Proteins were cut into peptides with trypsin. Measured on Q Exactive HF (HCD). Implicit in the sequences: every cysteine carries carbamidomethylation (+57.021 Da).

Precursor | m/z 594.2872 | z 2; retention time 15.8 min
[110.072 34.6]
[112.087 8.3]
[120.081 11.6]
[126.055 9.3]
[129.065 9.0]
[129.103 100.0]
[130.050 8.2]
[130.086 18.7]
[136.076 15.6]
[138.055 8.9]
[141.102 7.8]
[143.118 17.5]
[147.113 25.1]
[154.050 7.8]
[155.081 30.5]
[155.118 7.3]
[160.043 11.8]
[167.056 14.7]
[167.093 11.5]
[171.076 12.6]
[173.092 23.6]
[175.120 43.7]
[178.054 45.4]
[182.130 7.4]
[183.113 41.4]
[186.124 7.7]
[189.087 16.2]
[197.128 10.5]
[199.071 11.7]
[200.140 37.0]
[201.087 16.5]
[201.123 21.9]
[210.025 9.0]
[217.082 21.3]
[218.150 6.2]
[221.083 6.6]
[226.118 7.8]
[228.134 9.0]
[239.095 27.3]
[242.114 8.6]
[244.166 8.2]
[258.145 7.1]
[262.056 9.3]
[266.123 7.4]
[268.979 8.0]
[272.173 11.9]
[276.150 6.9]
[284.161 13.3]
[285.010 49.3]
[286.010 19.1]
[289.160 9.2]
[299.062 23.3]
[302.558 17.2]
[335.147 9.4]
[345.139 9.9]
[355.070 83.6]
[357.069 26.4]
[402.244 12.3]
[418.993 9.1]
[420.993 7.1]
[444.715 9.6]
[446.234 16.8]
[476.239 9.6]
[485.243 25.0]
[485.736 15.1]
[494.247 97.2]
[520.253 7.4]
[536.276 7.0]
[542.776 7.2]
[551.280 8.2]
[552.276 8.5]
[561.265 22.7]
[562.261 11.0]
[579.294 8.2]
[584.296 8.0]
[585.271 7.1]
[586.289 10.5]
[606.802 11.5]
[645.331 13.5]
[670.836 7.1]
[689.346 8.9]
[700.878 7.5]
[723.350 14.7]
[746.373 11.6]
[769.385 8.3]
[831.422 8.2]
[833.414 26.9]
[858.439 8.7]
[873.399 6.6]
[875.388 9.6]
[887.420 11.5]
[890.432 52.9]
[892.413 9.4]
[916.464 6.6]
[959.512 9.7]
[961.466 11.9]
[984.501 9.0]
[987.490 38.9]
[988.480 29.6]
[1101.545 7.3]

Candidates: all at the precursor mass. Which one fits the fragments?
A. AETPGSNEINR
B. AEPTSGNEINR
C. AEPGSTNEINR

Answer C: AEPGSTNEINR. b and y ions matched to peaks: 7 for A, 8 for B and 10 for C.

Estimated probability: 99%
Fragment assignments:
494.247 y9++
890.432 y8
175.120 y1
987.490 y9
833.414 y7
485.243 y9-H2O++
173.092 a2
201.087 b2
485.736 y9-NH3++
645.331 y5
402.244 y3
746.373 y6
345.139 internal TNE
289.160 y2
242.114 internal PGS
112.087 immonium R-NH3
585.271 prec-H2O++
873.399 y8-NH3